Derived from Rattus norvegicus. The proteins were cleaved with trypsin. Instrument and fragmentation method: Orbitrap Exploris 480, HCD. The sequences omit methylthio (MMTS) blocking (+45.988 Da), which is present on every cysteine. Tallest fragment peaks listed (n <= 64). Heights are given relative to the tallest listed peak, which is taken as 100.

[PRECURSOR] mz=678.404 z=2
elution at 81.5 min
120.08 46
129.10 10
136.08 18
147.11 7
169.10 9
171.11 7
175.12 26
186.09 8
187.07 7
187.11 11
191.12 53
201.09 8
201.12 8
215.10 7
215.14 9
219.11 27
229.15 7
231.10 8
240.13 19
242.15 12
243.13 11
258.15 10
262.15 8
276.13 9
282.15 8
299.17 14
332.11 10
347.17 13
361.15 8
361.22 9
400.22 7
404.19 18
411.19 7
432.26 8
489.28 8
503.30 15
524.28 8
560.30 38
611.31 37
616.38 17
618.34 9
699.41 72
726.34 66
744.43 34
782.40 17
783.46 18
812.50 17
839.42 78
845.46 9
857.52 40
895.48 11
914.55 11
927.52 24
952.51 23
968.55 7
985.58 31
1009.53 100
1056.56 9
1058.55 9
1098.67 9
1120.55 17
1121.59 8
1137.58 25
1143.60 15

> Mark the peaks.
- 175.12: y1
- 503.30: y4
- 616.38: y5
- 744.43: y6
- 857.52: y7
- 985.58: y8
- 1098.67: y9
- 187.11: b2
- 258.15: b3
- 968.55: y8-NH3
- 169.10: b2-H2O
- 240.13: b3-H2O

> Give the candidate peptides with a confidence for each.
VSALQLQLSQLR (prob. 99%)
Likely co-fragmented peptide: AFQGLLDSYSVR [z=2] - b2 219.11, b3 347.17, y3 361.22, b4 404.19, y4 524.28, y5 611.31, y6 726.34, y7 839.42, y8 952.51, y9 1009.53